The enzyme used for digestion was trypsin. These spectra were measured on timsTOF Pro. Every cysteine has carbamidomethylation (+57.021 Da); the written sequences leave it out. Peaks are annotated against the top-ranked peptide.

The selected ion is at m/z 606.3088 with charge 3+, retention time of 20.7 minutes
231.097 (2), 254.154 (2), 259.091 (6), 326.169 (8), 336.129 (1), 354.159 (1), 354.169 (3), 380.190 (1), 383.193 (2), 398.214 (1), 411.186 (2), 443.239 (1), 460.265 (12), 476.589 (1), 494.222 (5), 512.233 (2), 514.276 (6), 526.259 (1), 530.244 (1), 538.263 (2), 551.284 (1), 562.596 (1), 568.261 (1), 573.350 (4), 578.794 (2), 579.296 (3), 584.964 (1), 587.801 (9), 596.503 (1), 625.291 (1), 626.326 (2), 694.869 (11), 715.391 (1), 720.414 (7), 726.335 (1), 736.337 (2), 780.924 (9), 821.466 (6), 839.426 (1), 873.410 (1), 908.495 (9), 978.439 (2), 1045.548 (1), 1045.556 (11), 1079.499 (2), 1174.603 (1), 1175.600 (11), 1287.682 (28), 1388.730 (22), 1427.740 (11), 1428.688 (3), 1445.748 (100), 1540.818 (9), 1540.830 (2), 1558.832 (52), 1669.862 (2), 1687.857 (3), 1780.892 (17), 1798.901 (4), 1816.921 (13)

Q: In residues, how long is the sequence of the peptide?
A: The peptide has 15 residues.

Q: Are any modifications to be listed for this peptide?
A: No modification to report.

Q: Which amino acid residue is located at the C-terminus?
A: Arginine, R.

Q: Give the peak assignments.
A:
1445.748 → y12
1558.832 → y13
1287.682 → y10
1388.730 → y11
1816.921 → p
460.265 → y3
1045.556 → y8
694.869 → y11++
1427.740 → y12-H2O
908.495 → y7
587.801 → y9++
720.414 → y5
259.091 → b2
821.466 → y6
514.276 → y8-H2O++
573.350 → y4
354.169 → b3-H2O
579.296 → y9-H2O++ isotope
231.097 → a2
411.186 → b4-H2O
1540.830 → y13-H2O
1669.862 → y14-H2O
1079.499 → b10-H2O
578.794 → y9-H2O++
512.233 → b5-H2O
380.190 → internal IEH
530.244 → b5
443.239 → y3-NH3
1174.603 → y9

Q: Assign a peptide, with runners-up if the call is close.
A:
#1 EEIGTIEHSTFLWVR, firm, 99%

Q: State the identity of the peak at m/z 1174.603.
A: m/z 1174.603 corresponds to y9, i.e. the last 9 residues (EHSTFLWVR), charge 1+.

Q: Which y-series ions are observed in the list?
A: y3, y4, y5, y6, y7, y8, y9, y10, y11, y12 and y13.